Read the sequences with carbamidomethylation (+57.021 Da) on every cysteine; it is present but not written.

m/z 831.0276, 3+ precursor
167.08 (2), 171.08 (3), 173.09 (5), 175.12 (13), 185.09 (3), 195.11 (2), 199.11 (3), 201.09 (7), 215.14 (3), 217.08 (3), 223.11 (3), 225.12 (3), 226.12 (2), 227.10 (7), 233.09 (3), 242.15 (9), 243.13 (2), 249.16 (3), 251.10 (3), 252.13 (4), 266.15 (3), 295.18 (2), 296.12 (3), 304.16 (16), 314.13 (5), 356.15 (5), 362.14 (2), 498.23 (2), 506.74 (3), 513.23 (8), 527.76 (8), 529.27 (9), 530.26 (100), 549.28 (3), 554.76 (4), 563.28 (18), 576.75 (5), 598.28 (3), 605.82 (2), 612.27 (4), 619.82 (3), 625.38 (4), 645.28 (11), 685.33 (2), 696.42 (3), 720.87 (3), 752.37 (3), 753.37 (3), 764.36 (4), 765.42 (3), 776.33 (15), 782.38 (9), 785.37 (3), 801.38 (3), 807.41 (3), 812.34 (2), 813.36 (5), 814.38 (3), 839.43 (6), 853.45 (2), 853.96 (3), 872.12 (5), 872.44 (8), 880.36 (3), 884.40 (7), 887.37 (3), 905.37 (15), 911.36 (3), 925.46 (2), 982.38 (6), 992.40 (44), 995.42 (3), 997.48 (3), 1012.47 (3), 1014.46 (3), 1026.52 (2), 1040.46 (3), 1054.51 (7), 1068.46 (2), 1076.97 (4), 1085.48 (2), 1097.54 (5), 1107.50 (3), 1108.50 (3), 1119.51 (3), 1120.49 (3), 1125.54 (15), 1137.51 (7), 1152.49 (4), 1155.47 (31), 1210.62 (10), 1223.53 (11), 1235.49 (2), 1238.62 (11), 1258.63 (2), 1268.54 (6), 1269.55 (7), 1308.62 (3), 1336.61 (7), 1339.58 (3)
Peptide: LQNLRAS(ph)CEALYSEMDPEER [very high]
Modifications: phosphorylation on S7 | Chemical formula: C99H160N29O40PS2 | Precursor mass error: +2.1 ppm | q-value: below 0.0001 | Precursor neutral mass: 2490.061 Da | Order not fixed by the main ion series: L1-Q2, N3-R5, S7-E9, P17-E18
Assignments: 173.09 -> internal EA-CO | 175.12 -> y1 | 199.11 -> internal PE-CO | 201.09 -> internal EA | 217.08 -> internal SE | 223.11 -> internal YS-CO | 225.12 -> b2-NH3 | 227.10 -> internal PE | 233.09 -> internal YS-H2O | 242.15 -> b2 | 251.10 -> internal YS | 304.16 -> y2 | 356.15 -> internal PEE | 513.23 -> y4-NH3 | 527.76 -> b9-H3PO4++ | 530.26 -> y4 | 563.28 -> b10-H3PO4++ | 576.75 -> b9++ | 612.27 -> b10++ | 619.82 -> b11-H3PO4++ | 625.38 -> b5 | 645.28 -> y5 | 696.42 -> b6 | 776.33 -> y6 | 887.37 -> y7-H2O | 905.37 -> y7 | 992.40 -> y8 | 1054.51 -> b9-H3PO4 | 1125.54 -> b10-H3PO4 | 1152.49 -> b9 | 1155.47 -> y9 | 1223.53 -> b10 | 1238.62 -> b11-H3PO4 | 1268.54 -> y10 | 1269.55 -> y10 isotope | 1308.62 -> a11 | 1336.61 -> b11 | 1339.58 -> y11

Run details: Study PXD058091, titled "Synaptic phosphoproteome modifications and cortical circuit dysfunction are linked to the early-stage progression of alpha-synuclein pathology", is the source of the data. Species of origin: Mus musculus. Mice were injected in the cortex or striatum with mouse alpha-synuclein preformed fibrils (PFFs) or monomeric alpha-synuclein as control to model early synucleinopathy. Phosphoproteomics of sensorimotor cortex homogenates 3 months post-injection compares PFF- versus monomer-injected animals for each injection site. Conditions of this sample: strain: C57; material: sensorimotor cortex homogenate; treatment: alpha-synuclein preformed fibrils; time: 3 months post-injection; extract: phosphopeptide enrichment (PolyMAC). The peptides come from proteins digested with trypsin. Recorded with HCD fragmentation (instrument: Orbitrap Fusion Lumos).